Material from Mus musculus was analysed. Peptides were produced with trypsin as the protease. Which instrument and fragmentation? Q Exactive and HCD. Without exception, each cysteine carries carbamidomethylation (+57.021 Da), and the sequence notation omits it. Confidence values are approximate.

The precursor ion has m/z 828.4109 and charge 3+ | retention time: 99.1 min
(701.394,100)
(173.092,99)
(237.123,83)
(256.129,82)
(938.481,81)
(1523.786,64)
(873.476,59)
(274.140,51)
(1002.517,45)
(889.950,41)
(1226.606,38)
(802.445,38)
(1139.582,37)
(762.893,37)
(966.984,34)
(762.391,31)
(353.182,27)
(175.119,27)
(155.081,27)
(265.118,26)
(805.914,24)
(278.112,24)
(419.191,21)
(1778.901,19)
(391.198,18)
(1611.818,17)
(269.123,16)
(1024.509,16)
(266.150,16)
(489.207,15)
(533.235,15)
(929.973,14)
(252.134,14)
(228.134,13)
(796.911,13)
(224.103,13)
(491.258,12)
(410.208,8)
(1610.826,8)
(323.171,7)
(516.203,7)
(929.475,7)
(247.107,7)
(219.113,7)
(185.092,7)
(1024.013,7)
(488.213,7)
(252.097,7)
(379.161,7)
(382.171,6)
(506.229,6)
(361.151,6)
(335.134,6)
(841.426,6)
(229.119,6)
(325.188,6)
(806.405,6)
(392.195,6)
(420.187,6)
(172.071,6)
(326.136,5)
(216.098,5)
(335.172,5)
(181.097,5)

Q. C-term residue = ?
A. Arginine (R)

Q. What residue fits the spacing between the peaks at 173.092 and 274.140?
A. The gap is 101.048, which matches threonine (T), residue mass 101.048.

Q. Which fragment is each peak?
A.
* 175.119 = y1 +R
* 491.258 = y4 +SQT
* 701.394 = y6 +PL
* 802.445 = y7 +T
* 873.476 = y8 +A
* 1002.517 = y9 +E
* 1139.582 = y10 +H
* 1226.606 = y11 +S
* 1523.786 = y14 +PSL
* 762.391 = y14^2
* 1610.826 = y15 +S
* 805.914 = y15^2
* 841.426 = y16^2 +A
* 1778.901 = y17 +P
* 889.950 = y17^2
* 938.481 = y18^2 +P
* 966.984 = y19^2 +G
* 1024.013 = y20^2 +N
* 173.092 = b2 +TA
* 274.140 = b3 +T
* 237.123 = y4-H2O^2
* 796.911 = y15-H2O^2
* 929.475 = y18-H2O^2
* 929.973 = y18-NH3^2
* 155.081 = b2-H2O
* 256.129 = b3-H2O
* 419.191 = b4-H2O
* 533.235 = b5-H2O
* 172.071 = internal NG
* 185.092 = internal SP
* 216.098 = internal SQ
* 247.107 = internal TY-H2O
* 252.134 = internal GPP
* 265.118 = internal TY
* 266.150 = internal PPA
* 269.123 = internal NGP
* 278.112 = internal YN
* 323.171 = internal GPPA
* 335.134 = internal YNG
* 353.182 = internal PPAS
* 361.151 = internal TYN-H2O
* 379.161 = internal TYN
* 762.893 = y14^2+i

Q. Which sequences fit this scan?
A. TATYNGPPASPSLSHEATPLSQTR
Estimated confidence: high, 99%

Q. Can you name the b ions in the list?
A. b2 and b3.